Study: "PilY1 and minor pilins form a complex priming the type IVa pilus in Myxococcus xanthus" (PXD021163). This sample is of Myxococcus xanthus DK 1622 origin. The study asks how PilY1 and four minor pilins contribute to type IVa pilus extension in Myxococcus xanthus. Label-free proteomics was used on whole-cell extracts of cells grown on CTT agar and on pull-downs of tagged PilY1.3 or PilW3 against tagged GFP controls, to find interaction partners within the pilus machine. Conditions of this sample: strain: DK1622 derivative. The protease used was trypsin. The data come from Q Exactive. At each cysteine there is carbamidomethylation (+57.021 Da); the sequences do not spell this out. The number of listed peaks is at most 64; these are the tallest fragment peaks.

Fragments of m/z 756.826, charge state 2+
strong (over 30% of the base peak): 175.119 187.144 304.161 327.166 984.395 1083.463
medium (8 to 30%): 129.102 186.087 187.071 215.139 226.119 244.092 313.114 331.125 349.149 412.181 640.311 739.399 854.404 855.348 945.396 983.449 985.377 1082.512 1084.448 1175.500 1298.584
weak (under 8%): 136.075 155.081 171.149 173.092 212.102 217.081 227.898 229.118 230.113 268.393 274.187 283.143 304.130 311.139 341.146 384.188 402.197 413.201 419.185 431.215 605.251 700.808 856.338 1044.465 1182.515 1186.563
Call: ADGSVVESYGEN[+0.9840]ER (near certain, 99%)
Mods: deamidation on N12
Intensity explained: 41%
Bond coverage: 10 of 13
Protein match: Conserved domain protein (MXAN_1193, Q1DD21)
Residues: 678-691
Taxon: Myxococcus xanthus
Precursor neutral mass: 1511.637 Da
Order not fixed by the main ion series: A1-D2, S8-Y9, G10-E11
Assigned peaks: y1 = 175.119, y2 = 304.161, y3 = 419.185, y5 = 605.251, y7 = 855.348, y8 = 984.395, y9 = 1083.463, y10 = 1182.515, b2 = 187.071, b3 = 244.092, b4 = 331.125, b4-H2O = 313.114, b5-H2O = 412.181, internal-ES = 217.081, internal-VE = 229.118, imm Y = 136.075